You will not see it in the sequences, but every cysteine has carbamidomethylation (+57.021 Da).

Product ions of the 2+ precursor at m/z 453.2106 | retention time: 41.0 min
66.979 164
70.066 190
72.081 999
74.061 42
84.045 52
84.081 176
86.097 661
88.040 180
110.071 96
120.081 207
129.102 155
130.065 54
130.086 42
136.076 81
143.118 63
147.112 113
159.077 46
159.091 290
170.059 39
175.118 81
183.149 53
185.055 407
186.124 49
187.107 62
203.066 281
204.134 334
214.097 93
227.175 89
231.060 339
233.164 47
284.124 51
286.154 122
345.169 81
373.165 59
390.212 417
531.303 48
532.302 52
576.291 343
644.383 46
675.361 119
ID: DDVWWGK (confidence 99%)
Modified residues: none
Mass error: -1.4 ppm
Share of listed intensity explained: 61%
Bond coverage: 5 of 6
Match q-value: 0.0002
From protein: phosphoenolpyruvate carboxykinase (ATP) (TGGT1_289650, A0A125YIU7)
Position in protein: 217-223
Neutral mass: 904.407 Da
Stretches of unproven order: none
Peak annotations:
66.979 164 ?
70.066 190 ?
72.081 999 imm V
74.061 42 ?
84.045 52 ?
84.081 176 imm K-NH3
86.097 661 ?
88.040 180 a1
110.071 96 ?
120.081 207 ?
129.102 155 y1-H2O
130.065 54 ?
130.086 42 y1-NH3
136.076 81 ?
143.118 63 ?
147.112 113 y1
159.077 46 ?
159.091 290 imm W
170.059 39 ?
175.118 81 ?
183.149 53 ?
185.055 407 ?
186.124 49 y2-H2O
187.107 62 y2-NH3
203.066 281 a2
204.134 334 y2
214.097 93 ?
227.175 89 ?
231.060 339 b2
233.164 47 ?
284.124 51 ?
286.154 122 internal-VW
345.169 81 internal-WW-CO
373.165 59 internal-WW
390.212 417 y3
531.303 48 ?
532.302 52 ?
576.291 343 y4
644.383 46 ?
675.361 119 y5

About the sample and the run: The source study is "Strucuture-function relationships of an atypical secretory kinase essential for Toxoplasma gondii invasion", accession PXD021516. The sample originates from Toxoplasma gondii GT1. The digesting enzyme was trypsin. The peptides were measured on Q Exactive Plus.